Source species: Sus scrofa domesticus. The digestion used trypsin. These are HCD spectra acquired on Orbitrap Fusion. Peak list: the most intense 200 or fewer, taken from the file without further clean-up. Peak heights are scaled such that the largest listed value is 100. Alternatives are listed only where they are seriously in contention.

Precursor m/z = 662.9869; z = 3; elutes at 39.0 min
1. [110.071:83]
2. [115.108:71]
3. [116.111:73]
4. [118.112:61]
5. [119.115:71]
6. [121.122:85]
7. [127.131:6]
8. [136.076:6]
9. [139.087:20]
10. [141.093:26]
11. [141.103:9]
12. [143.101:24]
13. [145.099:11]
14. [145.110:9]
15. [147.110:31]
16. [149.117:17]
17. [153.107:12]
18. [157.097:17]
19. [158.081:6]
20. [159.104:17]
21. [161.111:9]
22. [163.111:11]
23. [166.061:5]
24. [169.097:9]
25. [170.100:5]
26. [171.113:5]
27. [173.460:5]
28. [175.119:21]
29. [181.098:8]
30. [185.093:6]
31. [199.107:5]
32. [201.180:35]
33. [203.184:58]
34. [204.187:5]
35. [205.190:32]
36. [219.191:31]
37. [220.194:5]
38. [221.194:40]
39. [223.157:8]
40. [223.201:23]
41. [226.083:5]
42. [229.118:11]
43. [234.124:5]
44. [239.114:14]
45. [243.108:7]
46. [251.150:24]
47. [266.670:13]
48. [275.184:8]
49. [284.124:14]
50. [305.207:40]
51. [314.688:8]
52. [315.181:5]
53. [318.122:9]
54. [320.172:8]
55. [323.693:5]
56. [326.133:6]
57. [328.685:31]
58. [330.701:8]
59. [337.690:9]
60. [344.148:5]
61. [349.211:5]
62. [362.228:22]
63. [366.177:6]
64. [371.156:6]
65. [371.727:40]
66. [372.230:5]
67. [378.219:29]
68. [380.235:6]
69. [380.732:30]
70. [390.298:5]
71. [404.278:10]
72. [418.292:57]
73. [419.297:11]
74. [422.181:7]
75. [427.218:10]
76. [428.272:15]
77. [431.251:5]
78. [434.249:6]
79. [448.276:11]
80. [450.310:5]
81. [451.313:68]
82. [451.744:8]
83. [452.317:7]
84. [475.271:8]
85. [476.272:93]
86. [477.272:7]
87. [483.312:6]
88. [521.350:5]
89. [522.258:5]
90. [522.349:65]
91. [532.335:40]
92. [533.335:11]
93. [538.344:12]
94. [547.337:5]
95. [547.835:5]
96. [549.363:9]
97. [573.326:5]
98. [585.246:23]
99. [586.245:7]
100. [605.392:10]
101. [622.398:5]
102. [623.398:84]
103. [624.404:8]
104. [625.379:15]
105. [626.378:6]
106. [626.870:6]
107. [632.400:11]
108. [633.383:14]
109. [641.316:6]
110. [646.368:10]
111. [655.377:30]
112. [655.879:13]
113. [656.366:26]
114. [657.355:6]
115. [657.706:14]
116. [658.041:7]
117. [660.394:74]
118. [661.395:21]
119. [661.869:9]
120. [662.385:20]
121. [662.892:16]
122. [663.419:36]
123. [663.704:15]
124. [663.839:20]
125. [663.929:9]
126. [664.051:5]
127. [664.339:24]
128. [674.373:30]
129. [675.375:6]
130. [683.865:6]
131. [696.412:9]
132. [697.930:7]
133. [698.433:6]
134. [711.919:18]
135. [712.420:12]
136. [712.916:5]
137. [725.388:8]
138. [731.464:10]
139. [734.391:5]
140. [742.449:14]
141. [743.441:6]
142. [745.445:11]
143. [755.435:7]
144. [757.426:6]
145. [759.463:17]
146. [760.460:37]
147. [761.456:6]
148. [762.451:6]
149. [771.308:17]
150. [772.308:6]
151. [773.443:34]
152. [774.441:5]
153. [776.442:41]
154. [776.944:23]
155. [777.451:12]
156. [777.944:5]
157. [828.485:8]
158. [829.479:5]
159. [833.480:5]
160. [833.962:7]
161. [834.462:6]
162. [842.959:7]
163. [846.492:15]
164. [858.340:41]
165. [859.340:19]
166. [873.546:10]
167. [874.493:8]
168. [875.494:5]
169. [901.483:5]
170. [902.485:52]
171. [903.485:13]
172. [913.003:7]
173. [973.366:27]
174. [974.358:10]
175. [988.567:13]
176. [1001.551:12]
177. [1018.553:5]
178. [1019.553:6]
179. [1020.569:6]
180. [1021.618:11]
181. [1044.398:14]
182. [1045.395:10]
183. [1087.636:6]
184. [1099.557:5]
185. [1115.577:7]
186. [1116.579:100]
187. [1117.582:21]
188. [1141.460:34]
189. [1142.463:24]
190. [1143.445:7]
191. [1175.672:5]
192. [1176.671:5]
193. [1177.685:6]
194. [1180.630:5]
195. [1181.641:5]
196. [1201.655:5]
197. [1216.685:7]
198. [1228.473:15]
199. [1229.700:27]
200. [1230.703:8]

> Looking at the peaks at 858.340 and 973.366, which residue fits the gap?
Gap: 115.026 | Match: aspartate (D) | Residue mass: 115.027

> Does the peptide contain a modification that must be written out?
Yes. On the peptide: an iTRAQ 8-plex tag on the N-terminus and carbamidomethylation on C14.

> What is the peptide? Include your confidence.
(itraq8)-LNQVSPADSGEYSC(cam)R, near certain

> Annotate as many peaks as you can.
121.122 → reporter ion
660.394 → b3
116.111 → reporter ion
115.108 → reporter ion
119.115 → reporter ion
118.112 → reporter ion
418.292 → b1
858.340 → y7
532.335 → b2
1141.460 → y10
973.366 → y8
1142.463 → y10 iso1
585.246 → y4
661.395 → b3 iso1
175.119 → y1
859.340 → y7 iso1
771.308 → y6
759.463 → b4
846.492 → b5
1228.473 → y11
284.124 → y4-H2O++
742.449 → b4-NH3
1044.398 → y9
419.297 → b1 iso1
533.335 → b2 iso1
632.400 → a3
1045.395 → y9 iso1
731.464 → a4
318.122 → y2-NH3
828.485 → b5-H2O
422.181 → y3
586.245 → y4 iso1
371.156 → int(SPAD)
772.308 → y6 iso1
136.076 → immonium Y
390.298 → a1
829.479 → b5-NH3
Likely co-fragmented peptide: (itraq8)-GNPTVEVDLHTAK(itraq8)/3 at m/z 663.71, with y1 451.313, b2 476.272, b3 573.326, y3 623.398, b4 674.373, y4 760.460, b5 773.443, y5 873.546, b6 902.485, y6 988.567, b7 1001.551, y7 1087.636, b8 1116.579, y8 1216.685